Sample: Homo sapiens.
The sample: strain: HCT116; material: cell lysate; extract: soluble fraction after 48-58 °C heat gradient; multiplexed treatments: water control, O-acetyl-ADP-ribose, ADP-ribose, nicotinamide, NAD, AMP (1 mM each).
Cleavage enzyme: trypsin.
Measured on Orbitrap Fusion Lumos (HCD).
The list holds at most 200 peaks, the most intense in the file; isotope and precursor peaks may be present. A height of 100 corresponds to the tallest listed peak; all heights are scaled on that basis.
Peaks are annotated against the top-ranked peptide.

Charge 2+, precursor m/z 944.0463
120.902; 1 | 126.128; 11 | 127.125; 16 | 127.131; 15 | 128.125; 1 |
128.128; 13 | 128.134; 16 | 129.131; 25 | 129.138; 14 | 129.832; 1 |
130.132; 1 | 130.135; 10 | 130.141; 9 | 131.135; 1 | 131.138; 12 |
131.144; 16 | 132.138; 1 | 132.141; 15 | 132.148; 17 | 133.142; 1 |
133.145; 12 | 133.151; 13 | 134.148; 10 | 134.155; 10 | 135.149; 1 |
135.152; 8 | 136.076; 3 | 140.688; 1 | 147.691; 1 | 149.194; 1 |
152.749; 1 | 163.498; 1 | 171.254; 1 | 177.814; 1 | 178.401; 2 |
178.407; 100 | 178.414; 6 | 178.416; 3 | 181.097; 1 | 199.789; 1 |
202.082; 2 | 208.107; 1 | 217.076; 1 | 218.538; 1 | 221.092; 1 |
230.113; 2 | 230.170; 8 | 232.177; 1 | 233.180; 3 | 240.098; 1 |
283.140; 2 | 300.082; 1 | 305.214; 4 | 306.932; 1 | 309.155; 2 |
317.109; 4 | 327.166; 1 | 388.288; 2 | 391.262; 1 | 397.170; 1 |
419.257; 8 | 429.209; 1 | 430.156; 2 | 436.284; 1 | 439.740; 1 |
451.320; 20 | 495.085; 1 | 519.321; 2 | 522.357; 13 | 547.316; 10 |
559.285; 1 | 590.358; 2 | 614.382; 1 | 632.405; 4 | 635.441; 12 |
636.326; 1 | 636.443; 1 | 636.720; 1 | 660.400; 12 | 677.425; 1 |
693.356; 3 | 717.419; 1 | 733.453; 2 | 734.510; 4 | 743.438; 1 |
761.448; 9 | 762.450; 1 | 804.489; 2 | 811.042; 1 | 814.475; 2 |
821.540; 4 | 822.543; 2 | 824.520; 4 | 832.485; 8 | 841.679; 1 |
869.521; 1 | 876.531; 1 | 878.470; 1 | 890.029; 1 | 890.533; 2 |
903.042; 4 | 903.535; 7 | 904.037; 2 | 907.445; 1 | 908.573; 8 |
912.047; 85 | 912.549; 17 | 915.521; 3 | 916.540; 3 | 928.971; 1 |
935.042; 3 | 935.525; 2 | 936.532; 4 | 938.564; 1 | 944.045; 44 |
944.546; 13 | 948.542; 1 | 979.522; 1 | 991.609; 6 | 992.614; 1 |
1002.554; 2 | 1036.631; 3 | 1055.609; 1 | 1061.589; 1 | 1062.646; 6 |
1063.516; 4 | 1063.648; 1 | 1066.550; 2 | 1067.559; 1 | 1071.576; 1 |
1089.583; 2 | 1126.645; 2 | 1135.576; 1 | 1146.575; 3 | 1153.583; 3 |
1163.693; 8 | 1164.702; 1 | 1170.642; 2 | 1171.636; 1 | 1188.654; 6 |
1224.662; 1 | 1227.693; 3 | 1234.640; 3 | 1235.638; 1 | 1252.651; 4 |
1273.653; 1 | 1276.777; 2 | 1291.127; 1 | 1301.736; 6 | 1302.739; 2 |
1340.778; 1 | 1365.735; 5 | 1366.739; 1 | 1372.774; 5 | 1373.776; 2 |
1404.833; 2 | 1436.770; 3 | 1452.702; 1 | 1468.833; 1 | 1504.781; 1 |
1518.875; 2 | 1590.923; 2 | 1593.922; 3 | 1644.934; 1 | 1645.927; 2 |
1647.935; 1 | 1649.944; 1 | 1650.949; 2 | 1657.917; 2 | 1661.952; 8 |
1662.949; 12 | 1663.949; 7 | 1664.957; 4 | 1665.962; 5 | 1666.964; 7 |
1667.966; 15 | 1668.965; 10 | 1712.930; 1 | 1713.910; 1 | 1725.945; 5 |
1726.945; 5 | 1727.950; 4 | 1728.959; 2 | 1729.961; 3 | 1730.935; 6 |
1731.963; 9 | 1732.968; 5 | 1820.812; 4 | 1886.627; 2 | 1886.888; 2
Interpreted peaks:
451.320,y1 +K(+304.21)
522.357,y2 +A
635.441,y3 +L
734.510,y4 +V
821.540,y5 +S
908.573,y6 +S
1055.609,y7 +M(+15.99)
1126.645,y8 +A
1227.693,y9 +T
1340.778,y10 +L
1468.833,y11 +Q
419.257,b1 +(+304.21)-N
547.316,b2 +Q
660.400,b3 +L
761.448,b4 +T
832.485,b5 +A
979.522,b6 +M(+15.99)
1066.550,b7 +S
1153.583,b8 +S
1252.651,b9 +V
1365.735,b10 +L
1436.770,b11 +A
991.609,y7-CH4SO
1062.646,y8-CH4SO
1163.693,y9-CH4SO
1276.777,y10-CH4SO
1404.833,y11-CH4SO
743.438,b4-H2O
814.475,b5-H2O
915.521,b6-CH4SO
1002.554,b7-CH4SO
1089.583,b8-CH4SO
1135.576,b8-H2O
1188.654,b9-CH4SO
1234.640,b9-H2O
1301.736,b10-CH4SO
1372.774,b11-CH4SO
391.262,a1
519.321,a2
632.405,a3
733.453,a4
804.489,a5
1224.662,a9
912.047,precursor-CH4SO²⁺
935.042,precursor-H2O²⁺
935.525,precursor-NH3²⁺
944.045,precursor²⁺
305.214,whole tag
126.128,tag reporter
127.125,tag reporter
127.131,tag reporter
128.125,tag reporter
128.128,tag reporter
128.134,tag reporter
129.131,tag reporter
129.138,tag reporter
130.132,tag reporter
130.135,tag reporter
130.141,tag reporter
131.135,tag reporter
131.138,tag reporter
131.144,tag reporter
132.138,tag reporter
132.141,tag reporter
132.148,tag reporter
133.142,tag reporter
133.145,tag reporter
133.151,tag reporter
134.148,tag reporter
134.155,tag reporter
135.149,tag reporter
135.152,tag reporter
636.443,y3 13C
762.450,b4 13C
822.543,y5 13C
912.549,precursor-CH4SO²⁺ 13C
944.546,precursor²⁺ 13C
992.614,y7-CH4SO 13C
1063.648,y8-CH4SO 13C
1067.559,b7 13C
1164.702,y9-CH4SO 13C
1235.638,b9-H2O 13C
1302.739,b10-CH4SO 13C
1366.739,b10 13C
1373.776,b11-CH4SO 13C
Hits:
- (+304.21)-NQLTAM(+15.99)SSVLAK(+304.21), 99%
Elemental formula: C69[13C]14H145N17[15N]4O25S
Calculated mass: 1886.0792 Da
Mass error: -0.6 ppm
Share of listed intensity explained: 64%
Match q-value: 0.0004
Measured neutral mass: 1886.078 Da